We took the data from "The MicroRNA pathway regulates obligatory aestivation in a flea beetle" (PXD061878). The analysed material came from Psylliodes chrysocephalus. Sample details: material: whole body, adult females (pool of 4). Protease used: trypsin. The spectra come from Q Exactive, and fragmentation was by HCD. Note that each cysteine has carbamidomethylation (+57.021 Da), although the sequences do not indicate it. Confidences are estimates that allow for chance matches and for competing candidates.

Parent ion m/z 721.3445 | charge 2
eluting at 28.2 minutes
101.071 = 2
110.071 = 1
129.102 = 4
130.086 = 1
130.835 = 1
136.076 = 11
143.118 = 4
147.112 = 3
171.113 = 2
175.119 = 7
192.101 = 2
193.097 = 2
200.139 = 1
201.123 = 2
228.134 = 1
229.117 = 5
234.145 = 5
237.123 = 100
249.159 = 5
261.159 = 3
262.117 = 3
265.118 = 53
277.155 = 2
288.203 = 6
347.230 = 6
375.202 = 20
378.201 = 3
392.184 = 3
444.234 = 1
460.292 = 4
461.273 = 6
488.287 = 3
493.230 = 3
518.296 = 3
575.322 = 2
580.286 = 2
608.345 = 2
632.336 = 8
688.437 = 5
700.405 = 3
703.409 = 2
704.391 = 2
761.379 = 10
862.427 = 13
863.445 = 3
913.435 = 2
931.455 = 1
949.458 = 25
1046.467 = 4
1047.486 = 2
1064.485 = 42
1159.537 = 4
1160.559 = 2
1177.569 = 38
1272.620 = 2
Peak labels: 175.119 -> y1+ +R, 288.203 -> y2+ +I, 518.296 -> y4+ +TE, 632.336 -> y5+ +N, 761.379 -> y6+ +E, 862.427 -> y7+ +T, 949.458 -> y8+ +S, 1064.485 -> y9+ +D, 1177.569 -> y10+ +L, 265.118 -> b2+ +TY, 378.201 -> b3+ +L, 493.230 -> b4+ +D, 931.455 -> y8-H2O+, 1046.467 -> y9-H2O+, 580.286 -> y10-H2O++, 237.123 -> a2+, 201.123 -> int LD-CO, 229.117 -> int LD, 249.159 -> int YL-CO, 277.155 -> int YL, 392.184 -> int YLD, 136.076 -> imm Y
Candidates, best first: {"TYLDSTENTEIR": "high"}
Modifications: none; Calculated mass: 1440.6733 Da; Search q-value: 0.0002; Species: Psylliodes chrysocephalus; Observed mass: 1440.674 Da; Order taken from the database: T1-Y2, T9-E10